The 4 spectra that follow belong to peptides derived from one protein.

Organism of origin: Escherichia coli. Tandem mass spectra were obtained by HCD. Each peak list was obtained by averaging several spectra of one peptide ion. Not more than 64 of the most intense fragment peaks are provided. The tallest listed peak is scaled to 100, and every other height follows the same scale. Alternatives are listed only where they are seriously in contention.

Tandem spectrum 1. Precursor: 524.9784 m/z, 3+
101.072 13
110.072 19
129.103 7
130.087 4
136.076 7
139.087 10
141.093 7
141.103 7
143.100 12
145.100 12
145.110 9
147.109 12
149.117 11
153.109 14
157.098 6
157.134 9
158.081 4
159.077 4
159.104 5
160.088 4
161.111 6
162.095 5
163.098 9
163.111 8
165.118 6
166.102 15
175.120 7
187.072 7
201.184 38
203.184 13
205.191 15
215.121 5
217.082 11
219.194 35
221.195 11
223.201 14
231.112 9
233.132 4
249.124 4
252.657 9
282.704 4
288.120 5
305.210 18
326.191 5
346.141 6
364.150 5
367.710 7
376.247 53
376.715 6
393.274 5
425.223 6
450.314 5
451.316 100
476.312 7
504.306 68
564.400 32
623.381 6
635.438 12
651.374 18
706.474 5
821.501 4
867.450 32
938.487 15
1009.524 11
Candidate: (itraq8)-AQFTDAAIK(itraq8) (99%)
Ions assigned: y1 at 451.316, b2 at 504.306, b1 at 376.247, b5 at 867.450, y2 at 564.400, cleaved tag at 305.210, b3 at 651.374, b6 at 938.487, Q immonium at 101.072, y3 at 635.438, b7 at 1009.524, int. TD at 217.082, int. FT-H2O at 231.112, a2 at 476.312, int. DA at 187.072, int. FTD-H2O at 346.141, a3 at 623.381, int. FTD at 364.150, int. TDA at 288.120, y4 at 706.474, y2(2+) at 282.704, int. DA-CO at 159.077, int. FT at 249.124, y5 at 821.501

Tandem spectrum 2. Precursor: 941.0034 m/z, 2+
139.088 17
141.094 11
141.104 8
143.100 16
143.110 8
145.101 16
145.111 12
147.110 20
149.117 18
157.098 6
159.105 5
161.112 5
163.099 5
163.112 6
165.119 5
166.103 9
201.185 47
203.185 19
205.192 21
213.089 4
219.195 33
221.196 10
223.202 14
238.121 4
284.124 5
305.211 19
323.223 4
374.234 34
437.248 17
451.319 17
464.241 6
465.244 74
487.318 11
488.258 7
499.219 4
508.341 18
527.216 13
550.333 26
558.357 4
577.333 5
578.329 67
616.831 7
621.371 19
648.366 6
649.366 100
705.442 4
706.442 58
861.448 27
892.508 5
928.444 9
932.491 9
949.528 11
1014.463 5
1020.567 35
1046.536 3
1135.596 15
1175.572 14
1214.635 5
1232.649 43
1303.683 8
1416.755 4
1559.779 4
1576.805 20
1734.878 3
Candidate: (itraq8)-C(cam)LAPN(deam)AGGEPTGK(itraq8) (99%)
Ions assigned: b3 at 649.366, b1 at 465.244, b2 at 578.329, y4 at 706.442, y10 at 1232.649, y8 at 1020.567, b5 at 861.448, a2 at 550.333, a3 at 621.371, cleaved tag at 305.211, y2 at 508.341, a1 at 437.248, y1 at 451.319, y9 at 1135.596, b9 at 1175.572, int. PN(deam)AGGE at 527.216, y7 at 949.528, b6 at 932.491, y11 at 1303.683, y10(2+) at 616.831, y10-H2O at 1214.635, y6 at 892.508, int. APN(deam) at 284.124, int. PN(deam) at 213.089, b8 at 1046.536

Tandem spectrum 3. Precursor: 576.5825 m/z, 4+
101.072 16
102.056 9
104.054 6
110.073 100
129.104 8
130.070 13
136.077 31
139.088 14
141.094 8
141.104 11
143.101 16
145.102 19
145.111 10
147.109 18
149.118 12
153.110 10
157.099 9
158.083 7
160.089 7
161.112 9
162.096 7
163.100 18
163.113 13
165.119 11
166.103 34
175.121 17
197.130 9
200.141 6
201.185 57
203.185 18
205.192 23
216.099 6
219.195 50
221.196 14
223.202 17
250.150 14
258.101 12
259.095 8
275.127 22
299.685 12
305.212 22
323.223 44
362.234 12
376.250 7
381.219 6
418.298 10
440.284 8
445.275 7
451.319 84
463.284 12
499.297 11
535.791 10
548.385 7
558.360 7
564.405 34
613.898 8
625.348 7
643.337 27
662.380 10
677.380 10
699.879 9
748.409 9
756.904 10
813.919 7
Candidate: (itraq8)-HHQTYVTNLNNLIK(itraq8) (99%)
Ions assigned: H immonium at 110.073, y1 at 451.319, y2 at 564.405, Y immonium at 136.077, b8(2+) at 643.337, cleaved tag at 305.212, Q immonium at 101.072, b6(2+) at 535.791, b10(2+) at 756.904, b9(2+) at 699.879, b11(2+) at 813.919

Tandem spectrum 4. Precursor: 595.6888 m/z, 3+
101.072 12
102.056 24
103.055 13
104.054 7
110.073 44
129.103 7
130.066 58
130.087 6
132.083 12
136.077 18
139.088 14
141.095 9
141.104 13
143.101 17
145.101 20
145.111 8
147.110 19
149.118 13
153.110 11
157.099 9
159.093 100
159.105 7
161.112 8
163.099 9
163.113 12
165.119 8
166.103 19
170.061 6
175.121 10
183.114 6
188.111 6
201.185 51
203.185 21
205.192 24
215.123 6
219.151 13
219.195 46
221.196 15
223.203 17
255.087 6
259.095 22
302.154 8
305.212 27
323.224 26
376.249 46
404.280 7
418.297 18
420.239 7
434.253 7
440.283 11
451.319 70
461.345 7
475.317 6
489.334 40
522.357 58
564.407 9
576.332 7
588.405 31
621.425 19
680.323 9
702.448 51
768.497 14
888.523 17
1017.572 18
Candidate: (itraq8)-ALVNWEFVAK(itraq8) (99%)
Ions assigned: W immonium at 159.093, y1 at 451.319, y2 at 522.357, b4 at 702.448, b1 at 376.249, b2 at 489.334, b3 at 588.405, cleaved tag at 305.212, E immonium at 102.056, y3 at 621.425, b6 at 1017.572, b5 at 888.523, y4 at 768.497, a2 at 461.345

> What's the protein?
Superoxide dismutase [Fe] (sodB, P0AGD3).

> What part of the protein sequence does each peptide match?
HHQTYVTNLNNLIK (31-44), CLAPNAGGEPTGK (80-92), AQFTDAAIK (109-117), ALVNWEFVAK (180-189).

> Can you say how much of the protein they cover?
Of 193 residues, they cover 46 (24%).